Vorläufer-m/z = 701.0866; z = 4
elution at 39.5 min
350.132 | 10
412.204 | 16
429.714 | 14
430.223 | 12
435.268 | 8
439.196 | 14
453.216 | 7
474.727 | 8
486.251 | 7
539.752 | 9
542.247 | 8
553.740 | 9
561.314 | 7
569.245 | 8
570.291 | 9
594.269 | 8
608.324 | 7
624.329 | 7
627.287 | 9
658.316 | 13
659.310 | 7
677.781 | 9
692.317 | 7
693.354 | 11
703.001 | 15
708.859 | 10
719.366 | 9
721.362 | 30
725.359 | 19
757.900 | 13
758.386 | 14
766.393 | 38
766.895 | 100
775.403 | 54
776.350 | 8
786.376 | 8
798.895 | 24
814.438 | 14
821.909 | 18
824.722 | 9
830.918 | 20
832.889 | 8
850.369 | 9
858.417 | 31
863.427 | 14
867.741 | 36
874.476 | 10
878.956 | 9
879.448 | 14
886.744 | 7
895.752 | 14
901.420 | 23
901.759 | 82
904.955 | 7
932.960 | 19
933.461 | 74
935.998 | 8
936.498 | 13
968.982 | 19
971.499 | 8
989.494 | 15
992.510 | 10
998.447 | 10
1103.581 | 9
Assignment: VTEDNRNFTQFSDLYIHNGDFLR [confident]
Mods: none
Theoretical neutral mass: 2800.3205 Da
Error: -1.1 ppm
Explained intensity: 24%
Bond coverage: 12 of 22
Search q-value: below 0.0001
Neutral mass: 2800.317 Da
Order not fixed by the main ion series: N5-N7, F8-Q10, S12-D13, L14-Y15, N18-D20, F21-R23
Labelled peaks: {"350.132": "internal-FSD", "429.714": "y7++", "435.268": "y3", "486.251": "y8++", "594.269": "b10-H2O++", "624.329": "y10++", "658.316": "y16+++", "721.362": "y6", "725.359": "y12++", "786.376": "y19+++", "798.895": "y13++", "824.722": "y20+++", "858.417": "y7", "867.741": "y21+++", "901.420": "y22+++", "971.499": "y8"}
Likely interfering peptide: YAGFEPANFLDVGGTADAKR (3+), giving b4 439.196, y8 775.403, b8 850.369, y9 874.476, y10 989.494

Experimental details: The sample originates from Flavobacterium sp. F52. Conditions of this sample: strain: DSM2064 (UW101); material: whole cells; medium: minimal A medium with xyloglucan. The proteins had been digested by trypsin. The peptides were measured on Orbitrap Fusion.